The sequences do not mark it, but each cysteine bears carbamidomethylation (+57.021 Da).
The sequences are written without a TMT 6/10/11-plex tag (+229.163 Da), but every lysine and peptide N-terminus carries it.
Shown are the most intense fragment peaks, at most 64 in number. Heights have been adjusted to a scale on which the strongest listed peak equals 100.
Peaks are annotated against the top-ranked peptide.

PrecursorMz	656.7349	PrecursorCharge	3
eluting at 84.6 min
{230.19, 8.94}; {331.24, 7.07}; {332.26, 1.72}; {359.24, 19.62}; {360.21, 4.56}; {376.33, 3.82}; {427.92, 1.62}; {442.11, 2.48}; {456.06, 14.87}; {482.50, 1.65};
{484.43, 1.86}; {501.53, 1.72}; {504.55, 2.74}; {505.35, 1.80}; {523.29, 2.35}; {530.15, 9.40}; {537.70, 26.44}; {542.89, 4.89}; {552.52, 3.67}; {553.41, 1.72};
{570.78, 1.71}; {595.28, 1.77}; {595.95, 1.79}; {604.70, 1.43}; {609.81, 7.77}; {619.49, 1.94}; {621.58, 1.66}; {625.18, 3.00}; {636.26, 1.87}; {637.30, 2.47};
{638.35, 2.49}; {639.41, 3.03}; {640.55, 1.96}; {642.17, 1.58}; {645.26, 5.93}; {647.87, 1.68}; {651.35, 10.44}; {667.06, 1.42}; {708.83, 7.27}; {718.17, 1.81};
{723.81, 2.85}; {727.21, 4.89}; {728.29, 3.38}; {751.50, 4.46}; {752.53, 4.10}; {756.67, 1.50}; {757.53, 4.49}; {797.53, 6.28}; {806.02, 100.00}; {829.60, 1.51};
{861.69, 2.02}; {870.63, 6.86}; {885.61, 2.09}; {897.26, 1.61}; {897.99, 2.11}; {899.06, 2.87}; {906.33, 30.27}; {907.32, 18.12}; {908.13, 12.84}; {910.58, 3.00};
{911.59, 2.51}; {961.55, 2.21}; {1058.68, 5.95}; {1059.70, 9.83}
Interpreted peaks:
y1 376.33
y2 523.29
y3 637.30
y4 751.50
y6 961.55
y7 1058.68
y7++ 530.15
y10+++ 537.70
b1 359.24
b4 910.58
b4++ 456.06
b5++ 504.55
a1 331.24
b1 isotope 360.21
Peptide candidates: {"EPPKPPLNNFK": "99%"}
Mods: only the fixed ones; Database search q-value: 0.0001; From protein: Sex comb on midleg-like protein 2 (SCML2, Q9UQR0); Location: 163-173; Residues the ladder does not order: P2-K4, P6-L7

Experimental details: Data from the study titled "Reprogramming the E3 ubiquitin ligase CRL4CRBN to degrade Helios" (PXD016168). The sample derives from Homo sapiens. Sample details: run type: fraction series; strain: Jurkat; material: cells; health: T-cell acute lymphoblastic leukemia cell line; time: 4 hours; tmt channels: vehicle (DMSO) x3, ALV1 1 µM, ALV2 1 µM; fraction: 8. For digestion, trypsin was used. Recorded with CID fragmentation (instrument: Orbitrap Fusion Lumos). Fragment tolerance: 0.5 m/z.